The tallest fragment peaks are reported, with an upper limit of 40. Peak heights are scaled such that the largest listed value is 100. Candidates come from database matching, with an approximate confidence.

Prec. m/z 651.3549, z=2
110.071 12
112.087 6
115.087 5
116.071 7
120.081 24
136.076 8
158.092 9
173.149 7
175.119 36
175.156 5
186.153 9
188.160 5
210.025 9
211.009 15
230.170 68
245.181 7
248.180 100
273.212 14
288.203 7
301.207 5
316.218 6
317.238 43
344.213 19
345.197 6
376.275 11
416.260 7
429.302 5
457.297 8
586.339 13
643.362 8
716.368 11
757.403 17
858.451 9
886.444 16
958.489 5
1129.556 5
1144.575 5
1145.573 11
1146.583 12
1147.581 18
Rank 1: [TMT6plex]-NLEGNELQR
Confidence: confident, 99%
Mods: a TMT 6/10/11-plex tag on the N-terminus
Theoretical neutral mass: 1300.6938 Da
Intensity explained: 41%
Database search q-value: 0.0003
From protein: Alpha-(1,6)-fucosyltransferase (FUT8, Q9BYC5)
Residues: 139-147
Species: Homo sapiens
Precursor neutral mass: 1300.695 Da
Fragment annotation:
m/z 175.119: y1 +R
m/z 416.260: y3 +LQ
m/z 716.368: y6 +GNE
m/z 958.489: y8 +LE
m/z 344.213: b1 +[TMT6plex]-N
m/z 457.297: b2 +L
m/z 586.339: b3 +E
m/z 643.362: b4 +G
m/z 757.403: b5 +N
m/z 886.444: b6 +E
m/z 158.092: y1-NH3
m/z 316.218: a1
m/z 429.302: a2
m/z 858.451: a6
m/z 112.087: Imm-R-NH3
m/z 230.170: intact tag

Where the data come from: Biological source: Homo sapiens. Recorded for this sample: strain: HuCCT1; material: biliary tract cancer cells; extract: whole proteome. Enzyme used for proteolysis: trypsin. Instrument = Q Exactive.